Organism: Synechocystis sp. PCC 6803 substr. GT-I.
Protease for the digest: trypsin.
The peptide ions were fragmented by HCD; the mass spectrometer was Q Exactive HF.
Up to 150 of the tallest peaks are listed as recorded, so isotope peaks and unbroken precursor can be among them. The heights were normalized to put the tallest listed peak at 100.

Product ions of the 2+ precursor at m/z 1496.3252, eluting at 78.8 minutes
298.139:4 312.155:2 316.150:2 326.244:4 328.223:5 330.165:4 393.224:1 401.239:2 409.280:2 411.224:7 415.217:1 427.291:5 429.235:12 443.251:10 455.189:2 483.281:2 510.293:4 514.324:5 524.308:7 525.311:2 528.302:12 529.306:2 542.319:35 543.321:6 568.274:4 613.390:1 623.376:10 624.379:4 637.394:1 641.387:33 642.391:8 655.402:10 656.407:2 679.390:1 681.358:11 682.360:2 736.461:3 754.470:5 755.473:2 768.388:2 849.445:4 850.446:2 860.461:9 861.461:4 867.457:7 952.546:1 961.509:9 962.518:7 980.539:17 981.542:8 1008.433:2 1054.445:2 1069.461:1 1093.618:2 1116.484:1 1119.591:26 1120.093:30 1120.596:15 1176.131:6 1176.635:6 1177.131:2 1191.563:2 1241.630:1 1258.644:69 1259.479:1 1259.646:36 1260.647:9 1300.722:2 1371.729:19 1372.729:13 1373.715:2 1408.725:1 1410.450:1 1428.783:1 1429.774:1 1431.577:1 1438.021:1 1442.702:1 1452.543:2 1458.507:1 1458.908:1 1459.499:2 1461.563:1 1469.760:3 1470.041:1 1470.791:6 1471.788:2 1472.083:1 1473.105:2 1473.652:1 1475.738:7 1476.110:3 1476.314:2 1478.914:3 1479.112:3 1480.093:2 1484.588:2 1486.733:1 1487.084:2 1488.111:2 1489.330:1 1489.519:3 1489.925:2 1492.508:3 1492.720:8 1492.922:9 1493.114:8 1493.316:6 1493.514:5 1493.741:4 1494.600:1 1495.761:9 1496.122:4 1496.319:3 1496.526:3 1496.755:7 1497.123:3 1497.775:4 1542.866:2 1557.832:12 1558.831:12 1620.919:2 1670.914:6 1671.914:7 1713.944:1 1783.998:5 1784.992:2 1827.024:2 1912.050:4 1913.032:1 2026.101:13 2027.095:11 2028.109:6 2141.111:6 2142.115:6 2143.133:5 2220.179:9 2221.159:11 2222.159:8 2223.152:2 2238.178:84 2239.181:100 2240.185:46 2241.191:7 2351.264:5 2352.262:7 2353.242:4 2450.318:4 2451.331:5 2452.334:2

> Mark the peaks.
y3 = 393.22 | y7 = 860.46 | y8 = 961.51 | y11 = 1258.64 | y12 = 1371.73 | y13 = 1470.79 | y14 = 1557.83 | y15 = 1670.91 | y16 = 1784.00 | y17 = 1912.05 | y18 = 2026.10 | y19 = 2141.11 | y20 = 2238.18 | y20++ = 1119.59 | y21 = 2351.26 | y21++ = 1176.13 | y22 = 2450.32 | b3 = 316.15 | b4 = 429.24 | b5 = 542.32 | b6 = 641.39 | b7 = 754.47 | b15 = 1620.92 | y20-H2O = 2220.18 | b3-H2O = 298.14 | b4-H2O = 411.22 | b5-H2O = 524.31 | b6-H2O = 623.38 | b7-H2O = 736.46 | a4 = 401.24 | a5 = 514.32 | a6 = 613.39 | precursor++ = 1496.32 | internal DTL-H2O = 312.16 | internal LIV = 326.24 | internal TLI = 328.22 | internal DTL = 330.17 | internal TLIV = 427.29 | internal DTLI = 443.25 | internal PN(deam)NQ = 455.19 | internal PN(deam)NQL = 568.27 | internal PN(deam)NQLL = 681.36 | b5-H2O M+1 = 525.31 | b5 M+1 = 543.32 | b6-H2O M+1 = 624.38 | b6 M+1 = 642.39 | internal PN(deam)NQLL M+1 = 682.36 | b7 M+1 = 755.47 | y7 M+1 = 861.46 | y8 M+1 = 962.52 | y20++ M+1 = 1120.09 | y20++ M+2 = 1120.60 | y21++ M+1 = 1176.64 | y21++ M+2 = 1177.13 | y11 M+1 = 1259.65 | y11 M+2 = 1260.65 | y12 M+1 = 1372.73 | y13 M+1 = 1471.79 | y14 M+1 = 1558.83 | y15 M+1 = 1671.91 | y16 M+1 = 1784.99 | y18 M+1 = 2027.10 | y18 M+2 = 2028.11 | y19 M+1 = 2142.12 | y19 M+2 = 2143.13 | y20 M+1 = 2239.18 | y20 M+2 = 2240.19 | y20 M+3 = 2241.19 | y21 M+1 = 2352.26 | y22 M+1 = 2451.33 | y22 M+2 = 2452.33

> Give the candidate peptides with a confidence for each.
VDTLIVIPN(deam)NQLLSVIPAETPLQEAFR
Estimated confidence: 95%